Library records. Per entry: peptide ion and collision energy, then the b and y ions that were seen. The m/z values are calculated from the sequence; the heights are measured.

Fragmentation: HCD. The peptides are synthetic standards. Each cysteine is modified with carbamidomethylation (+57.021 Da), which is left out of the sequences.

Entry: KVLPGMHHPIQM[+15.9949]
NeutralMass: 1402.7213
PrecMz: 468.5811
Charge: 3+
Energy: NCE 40
peak_list:
  - mz: 166.053
    intensity: 100
    annotation: "y1"
  - mz: 228.171
    intensity: 13
    annotation: "b2"
  - mz: 294.112
    intensity: 16
    annotation: "y2"
  - mz: 341.255
    intensity: 24
    annotation: "b3"
  - mz: 382.218
    intensity: 2
    annotation: "b7(2+)"
  - mz: 407.196
    intensity: 2
    annotation: "y3"
  - mz: 450.747
    intensity: 20
    annotation: "b8(2+)"
  - mz: 495.329
    intensity: 3
    annotation: "b5"
  - mz: 499.274
    intensity: 8
    annotation: "b9(2+)"
  - mz: 504.249
    intensity: 9
    annotation: "y4"
  - mz: 532.244
    intensity: 50
    annotation: "y9(2+)"
  - mz: 555.816
    intensity: 3
    annotation: "b10(2+)"
  - mz: 626.369
    intensity: 6
    annotation: "b6"
  - mz: 641.308
    intensity: 1
    annotation: "y5"
  - mz: 763.428
    intensity: 33
    annotation: "b7"
  - mz: 900.487
    intensity: 12
    annotation: "b8"

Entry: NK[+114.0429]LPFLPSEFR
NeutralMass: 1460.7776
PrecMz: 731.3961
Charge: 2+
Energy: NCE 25
peak_list:
  - mz: 322.187
    intensity: 2
    annotation: "y2"
  - mz: 357.188
    intensity: 22
    annotation: "b2"
  - mz: 470.272
    intensity: 53
    annotation: "b3"
  - mz: 496.764
    intensity: 2
    annotation: "y8(2+)"
  - mz: 635.315
    intensity: 18
    annotation: "y5"
  - mz: 674.375
    intensity: 4
    annotation: "y10(2+)"
  - mz: 714.393
    intensity: 3
    annotation: "b5"
  - mz: 748.399
    intensity: 4
    annotation: "y6"
  - mz: 827.477
    intensity: 9
    annotation: "b6"
  - mz: 895.467
    intensity: 2
    annotation: "y7"
  - mz: 992.520
    intensity: 100
    annotation: "y8"
  - mz: 1105.604
    intensity: 24
    annotation: "y9"

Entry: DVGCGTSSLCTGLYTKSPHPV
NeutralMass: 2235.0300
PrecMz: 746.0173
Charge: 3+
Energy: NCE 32
peak_list:
  - mz: 118.086
    intensity: 2
    annotation: "y1"
  - mz: 215.103
    intensity: 62
    annotation: "b2"
  - mz: 215.139
    intensity: 100
    annotation: "y2"
  - mz: 272.124
    intensity: 17
    annotation: "b3"
  - mz: 352.198
    intensity: 15
    annotation: "y3"
  - mz: 383.216
    intensity: 1
    annotation: "y7(2+)"
  - mz: 432.155
    intensity: 3
    annotation: "b4"
  - mz: 449.251
    intensity: 19
    annotation: "y4"
  - mz: 464.748
    intensity: 4
    annotation: "y8(2+)"
  - mz: 489.176
    intensity: 2
    annotation: "b5"
  - mz: 521.290
    intensity: 2
    annotation: "y9(2+)"
  - mz: 536.283
    intensity: 20
    annotation: "y5"
  - mz: 549.801
    intensity: 2
    annotation: "y10(2+)"
  - mz: 590.224
    intensity: 4
    annotation: "b6"
  - mz: 600.325
    intensity: 5
    annotation: "y11(2+)"
  - mz: 664.378
    intensity: 12
    annotation: "y6"
  - mz: 680.340
    intensity: 14
    annotation: "y12(2+)"
  - mz: 736.882
    intensity: 11
    annotation: "y13(2+)"
  - mz: 765.425
    intensity: 22
    annotation: "y7"
  - mz: 780.398
    intensity: 12
    annotation: "y14(2+)"
  - mz: 823.914
    intensity: 21
    annotation: "y15(2+)"
  - mz: 874.438
    intensity: 12
    annotation: "y16(2+)"
  - mz: 902.949
    intensity: 35
    annotation: "y17(2+)"
  - mz: 928.489
    intensity: 23
    annotation: "y8"
  - mz: 982.964
    intensity: 5
    annotation: "y18(2+)"
  - mz: 1011.475
    intensity: 23
    annotation: "y19(2+)"
  - mz: 1041.573
    intensity: 3
    annotation: "y9"
  - mz: 1098.594
    intensity: 16
    annotation: "y10"
  - mz: 1199.642
    intensity: 13
    annotation: "y11"
  - mz: 1359.673
    intensity: 10
    annotation: "y12"

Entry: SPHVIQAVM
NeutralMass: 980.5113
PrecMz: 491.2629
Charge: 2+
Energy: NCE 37
peak_list:
  - mz: 150.058
    intensity: 100
    annotation: "y1"
  - mz: 185.092
    intensity: 4
    annotation: "b2"
  - mz: 249.127
    intensity: 18
    annotation: "y2"
  - mz: 267.655
    intensity: 4
    annotation: "b5(2+)"
  - mz: 322.151
    intensity: 43
    annotation: "b3"
  - mz: 331.685
    intensity: 12
    annotation: "b6(2+)"
  - mz: 367.203
    intensity: 2
    annotation: "b7(2+)"
  - mz: 421.219
    intensity: 54
    annotation: "b4"
  - mz: 534.303
    intensity: 42
    annotation: "b5"
  - mz: 662.362
    intensity: 43
    annotation: "b6"
  - mz: 733.399
    intensity: 57
    annotation: "b7"

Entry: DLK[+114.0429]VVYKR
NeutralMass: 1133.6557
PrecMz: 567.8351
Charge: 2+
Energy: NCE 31
peak_list:
  - mz: 175.119
    intensity: 25
    annotation: "y1"
  - mz: 229.118
    intensity: 9
    annotation: "b2"
  - mz: 303.214
    intensity: 8
    annotation: "y2"
  - mz: 453.780
    intensity: 55
    annotation: "y6(2+)"
  - mz: 466.277
    intensity: 33
    annotation: "y3"
  - mz: 471.256
    intensity: 39
    annotation: "b3"
  - mz: 510.322
    intensity: 29
    annotation: "y7(2+)"
  - mz: 565.346
    intensity: 61
    annotation: "y4"
  - mz: 570.325
    intensity: 10
    annotation: "b4"
  - mz: 664.414
    intensity: 100
    annotation: "y5"
  - mz: 669.393
    intensity: 4
    annotation: "b5"

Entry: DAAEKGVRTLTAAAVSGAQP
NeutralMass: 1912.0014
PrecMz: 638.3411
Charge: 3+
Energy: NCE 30
peak_list:
  - mz: 116.071
    intensity: 97
    annotation: "y1"
  - mz: 187.071
    intensity: 7
    annotation: "b2"
  - mz: 244.129
    intensity: 6
    annotation: "y2"
  - mz: 258.108
    intensity: 8
    annotation: "b3"
  - mz: 315.166
    intensity: 4
    annotation: "y3"
  - mz: 387.151
    intensity: 7
    annotation: "b4"
  - mz: 571.812
    intensity: 2
    annotation: "b11(2+)"
  - mz: 607.330
    intensity: 7
    annotation: "b12(2+)"
  - mz: 642.849
    intensity: 35
    annotation: "b13(2+)"
  - mz: 678.367
    intensity: 100
    annotation: "b14(2+)"
  - mz: 727.902
    intensity: 34
    annotation: "b15(2+)"
  - mz: 771.418
    intensity: 12
    annotation: "b16(2+)"
  - mz: 799.928
    intensity: 27
    annotation: "b17(2+)"
  - mz: 827.437
    intensity: 3
    annotation: "b8"
  - mz: 835.447
    intensity: 16
    annotation: "b18(2+)"
  - mz: 899.476
    intensity: 16
    annotation: "b19(2+)"
  - mz: 1041.569
    intensity: 2
    annotation: "b10"
  - mz: 1142.616
    intensity: 2
    annotation: "b11"
  - mz: 1213.654
    intensity: 3
    annotation: "b12"
  - mz: 1284.691
    intensity: 4
    annotation: "b13"
  - mz: 1355.728
    intensity: 6
    annotation: "b14"
  - mz: 1454.796
    intensity: 3
    annotation: "b15"

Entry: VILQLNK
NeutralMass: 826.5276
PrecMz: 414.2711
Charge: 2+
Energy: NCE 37
peak_list:
  - mz: 147.113
    intensity: 34
    annotation: "y1"
  - mz: 213.160
    intensity: 38
    annotation: "b2"
  - mz: 261.156
    intensity: 100
    annotation: "y2"
  - mz: 326.244
    intensity: 1
    annotation: "b3"
  - mz: 374.240
    intensity: 79
    annotation: "y3"
  - mz: 502.298
    intensity: 21
    annotation: "y4"
  - mz: 615.382
    intensity: 48
    annotation: "y5"
  - mz: 728.466
    intensity: 8
    annotation: "y6"